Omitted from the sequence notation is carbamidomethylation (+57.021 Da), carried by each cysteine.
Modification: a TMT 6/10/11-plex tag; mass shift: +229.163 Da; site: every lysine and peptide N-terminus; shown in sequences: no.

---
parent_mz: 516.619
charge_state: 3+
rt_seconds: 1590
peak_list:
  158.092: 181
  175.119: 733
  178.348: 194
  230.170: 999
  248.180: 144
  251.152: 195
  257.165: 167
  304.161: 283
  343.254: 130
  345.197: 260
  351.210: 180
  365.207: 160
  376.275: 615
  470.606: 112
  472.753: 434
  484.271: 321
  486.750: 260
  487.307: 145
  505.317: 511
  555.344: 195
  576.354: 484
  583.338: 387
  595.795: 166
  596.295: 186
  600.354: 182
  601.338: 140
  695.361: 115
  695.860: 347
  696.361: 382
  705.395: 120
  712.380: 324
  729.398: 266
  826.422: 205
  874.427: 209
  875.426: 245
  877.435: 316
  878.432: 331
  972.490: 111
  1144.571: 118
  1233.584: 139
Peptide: DRVENEAEK, 99%
Modified residues: only the fixed ones; Elemental formula: C59[13C]8H112N16[15N]2O23; Bonds covered: 7 of 8; Protein's organism: Homo sapiens; Observed mass: 1546.835 Da
Fragment ions: 230.170 whole tag; 251.152 b2 2+; 345.197 b1; 365.207 b4 2+; 376.275 y1; 484.271 b2-NH3; 486.750 b6 2+; 487.307 y2-H2O; 505.317 y2; 576.354 y3; 583.338 b3-NH3; 705.395 y4; 712.380 b4-NH3; 826.422 b5-NH3; 972.490 b6

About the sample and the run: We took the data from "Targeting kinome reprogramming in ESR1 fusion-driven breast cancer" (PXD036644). Species in the dataset: Homo sapiens and Mus musculus. Recorded for this sample: material: patient-derived xenograft tumor; clinical group: ER-positive breast cancer; fraction: 05. Digestion was done with trypsin. Mass spectrometer: LTQ Orbitrap. Fragmentation method: HCD.